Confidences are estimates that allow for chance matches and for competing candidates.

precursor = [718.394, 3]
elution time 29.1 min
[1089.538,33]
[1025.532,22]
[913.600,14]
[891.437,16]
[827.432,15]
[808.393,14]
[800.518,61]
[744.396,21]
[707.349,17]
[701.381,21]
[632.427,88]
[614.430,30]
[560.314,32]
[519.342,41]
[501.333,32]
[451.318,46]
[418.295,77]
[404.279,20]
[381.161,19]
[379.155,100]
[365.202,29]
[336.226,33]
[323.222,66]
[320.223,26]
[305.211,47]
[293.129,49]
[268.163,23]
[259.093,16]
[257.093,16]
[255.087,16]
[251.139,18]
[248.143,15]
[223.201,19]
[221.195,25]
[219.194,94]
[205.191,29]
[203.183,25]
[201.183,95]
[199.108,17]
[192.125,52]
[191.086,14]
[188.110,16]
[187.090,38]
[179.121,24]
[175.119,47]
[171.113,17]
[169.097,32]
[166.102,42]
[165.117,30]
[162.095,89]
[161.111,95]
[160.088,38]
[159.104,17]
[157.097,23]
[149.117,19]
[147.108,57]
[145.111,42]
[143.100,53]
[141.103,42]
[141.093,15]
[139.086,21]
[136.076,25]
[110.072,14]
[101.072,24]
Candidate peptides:
#1 [iTRAQ8plex]-ITLPALSPTM[Oxidation]TM[Oxidation]GTVQR 99%
Share of listed intensity explained: 25%
Bond coverage: 9 of 16
Stretches of unproven order: P4-A5, S7-M10, G13-Q16
Peak identities:
y1	175.119
y5	560.314
y6	707.349
y7	808.393
b1	418.295
b2	519.342
b3	632.427
b5	800.518
b6	913.600
y7-CH4SO	744.396
y8-CH4SO	891.437
y10-CH4SO	1089.538
b2-H2O	501.333
Imm-Q	101.072
cleaved tag	305.211

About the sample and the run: Organism: Acanthochromis polyacanthus. Experimental condition: material: whole brain; time: juvenile, 5 weeks old; extract: protein, tryptic peptides, SCX fractionated; mixed channels: control and elevated CO2 (short-term, long-term, inter-generational) for sensitive and tolerant parental phenotypes. Proteins were cut into peptides with trypsin. Spectra from Q Exactive HF.